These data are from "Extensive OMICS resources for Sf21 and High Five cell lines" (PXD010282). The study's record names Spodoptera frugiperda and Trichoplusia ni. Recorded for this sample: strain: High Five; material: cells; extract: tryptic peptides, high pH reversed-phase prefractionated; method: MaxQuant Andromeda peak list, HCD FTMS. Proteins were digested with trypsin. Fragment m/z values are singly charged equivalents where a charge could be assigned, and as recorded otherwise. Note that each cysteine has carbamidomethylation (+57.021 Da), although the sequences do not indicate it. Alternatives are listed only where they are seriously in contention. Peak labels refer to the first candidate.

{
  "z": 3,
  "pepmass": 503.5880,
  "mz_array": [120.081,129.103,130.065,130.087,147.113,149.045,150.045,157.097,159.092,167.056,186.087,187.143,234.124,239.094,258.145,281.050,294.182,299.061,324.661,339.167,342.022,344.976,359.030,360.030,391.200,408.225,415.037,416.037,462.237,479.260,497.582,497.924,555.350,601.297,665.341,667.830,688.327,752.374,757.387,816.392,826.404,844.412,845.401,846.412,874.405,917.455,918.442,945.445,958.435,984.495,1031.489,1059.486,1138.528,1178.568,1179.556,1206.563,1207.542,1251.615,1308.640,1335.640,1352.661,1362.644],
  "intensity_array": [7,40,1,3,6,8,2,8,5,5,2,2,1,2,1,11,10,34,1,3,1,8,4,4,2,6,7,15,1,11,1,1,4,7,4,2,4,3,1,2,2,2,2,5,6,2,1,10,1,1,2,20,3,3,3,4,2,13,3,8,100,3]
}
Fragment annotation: 147.113 y1+ +K, 294.182 y2+ +F, 408.225 y3+ +N, 479.260 y4+ +A, 665.341 y5+ +W, 752.374 y6+ +S, 1138.528 y9+ +RDD, 1251.615 y10+ +L, 1352.661 y11+ +T, 157.097 b2+ +GV, 258.145 b3+ +T, 757.387 b7+, 844.412 b8+ +S, 1362.644 b12+, 130.087 y1-NH3+, 391.200 y3-NH3+, 462.237 y4-NH3+, 324.661 y5-NH3++, 1335.640 y11-NH3+, 667.830 y11-H2O++, 826.404 b8-H2O+, 129.103 a2+, 497.582 p-H2O+++, 186.087 int. AN, 120.081 imm F, 159.092 imm W
Best candidate: GVTLRDDSWANFK
Estimated confidence: 99%
Modified residues: none
Theoretical neutral mass: 1507.7419 Da
Error: +0.2 ppm
Intensity explained: 56%
Bonds covered: 9 of 12
Observed mass: 1507.742 Da
Order not fixed by the main ion series: G1-V2, R5-D7